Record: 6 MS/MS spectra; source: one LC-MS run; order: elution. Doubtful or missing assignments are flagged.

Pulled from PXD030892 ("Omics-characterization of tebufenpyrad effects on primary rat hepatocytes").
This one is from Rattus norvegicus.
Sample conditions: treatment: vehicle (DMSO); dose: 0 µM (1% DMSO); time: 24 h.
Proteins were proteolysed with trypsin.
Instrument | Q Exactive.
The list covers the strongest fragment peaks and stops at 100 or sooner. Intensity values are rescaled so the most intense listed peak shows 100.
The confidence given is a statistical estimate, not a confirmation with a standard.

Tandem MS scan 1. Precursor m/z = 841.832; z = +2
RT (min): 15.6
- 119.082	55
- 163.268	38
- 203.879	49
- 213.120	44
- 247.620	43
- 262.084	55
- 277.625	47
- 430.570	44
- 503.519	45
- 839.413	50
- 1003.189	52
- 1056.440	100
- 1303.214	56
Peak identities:
mz,ion
839.413,y7
1056.440,y9
262.084,b2
Candidates, best first:
1. TC(+57.02)DSYGC(+57.02)GQYSTQR (60%)
2. none of these (40%)

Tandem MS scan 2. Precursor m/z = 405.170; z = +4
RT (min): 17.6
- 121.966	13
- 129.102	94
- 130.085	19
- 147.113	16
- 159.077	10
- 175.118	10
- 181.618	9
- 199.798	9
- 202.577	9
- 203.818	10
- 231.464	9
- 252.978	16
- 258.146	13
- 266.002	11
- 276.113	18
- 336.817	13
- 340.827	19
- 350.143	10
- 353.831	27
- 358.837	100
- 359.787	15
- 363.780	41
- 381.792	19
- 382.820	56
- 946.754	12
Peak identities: no ion series assigned
Candidates, best first: unidentified

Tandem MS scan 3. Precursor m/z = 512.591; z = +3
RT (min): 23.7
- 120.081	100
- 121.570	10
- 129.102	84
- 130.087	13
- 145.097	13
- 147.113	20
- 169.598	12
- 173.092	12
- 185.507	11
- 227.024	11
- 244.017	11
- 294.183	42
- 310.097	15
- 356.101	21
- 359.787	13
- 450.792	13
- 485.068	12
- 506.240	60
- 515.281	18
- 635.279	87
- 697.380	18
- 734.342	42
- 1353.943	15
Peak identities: no ion series assigned
Candidates, best first: no confident match

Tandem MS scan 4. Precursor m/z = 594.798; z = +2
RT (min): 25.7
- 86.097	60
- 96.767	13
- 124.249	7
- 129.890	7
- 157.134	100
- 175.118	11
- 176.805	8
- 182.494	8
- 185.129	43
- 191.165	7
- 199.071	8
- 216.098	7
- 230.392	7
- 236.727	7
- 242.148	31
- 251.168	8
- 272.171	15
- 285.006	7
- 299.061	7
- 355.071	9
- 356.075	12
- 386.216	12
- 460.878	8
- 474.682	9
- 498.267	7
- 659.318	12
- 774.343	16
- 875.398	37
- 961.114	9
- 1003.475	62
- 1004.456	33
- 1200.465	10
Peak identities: no ion series assigned
Candidates, best first: not identified

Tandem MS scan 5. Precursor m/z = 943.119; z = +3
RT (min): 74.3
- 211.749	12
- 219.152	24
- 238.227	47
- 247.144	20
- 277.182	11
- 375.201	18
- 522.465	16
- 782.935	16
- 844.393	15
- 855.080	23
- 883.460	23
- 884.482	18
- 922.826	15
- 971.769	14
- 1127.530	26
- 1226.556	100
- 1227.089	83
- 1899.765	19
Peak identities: no ion series assigned
Candidates, best first: none found

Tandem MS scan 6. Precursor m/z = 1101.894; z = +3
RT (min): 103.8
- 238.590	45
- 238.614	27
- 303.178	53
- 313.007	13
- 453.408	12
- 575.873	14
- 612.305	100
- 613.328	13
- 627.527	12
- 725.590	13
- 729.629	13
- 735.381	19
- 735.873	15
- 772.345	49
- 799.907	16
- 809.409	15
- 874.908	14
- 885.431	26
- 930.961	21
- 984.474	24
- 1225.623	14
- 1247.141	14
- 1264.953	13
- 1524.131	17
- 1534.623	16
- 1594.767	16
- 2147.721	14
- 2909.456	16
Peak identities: no ion series assigned
Candidates, best first: not identified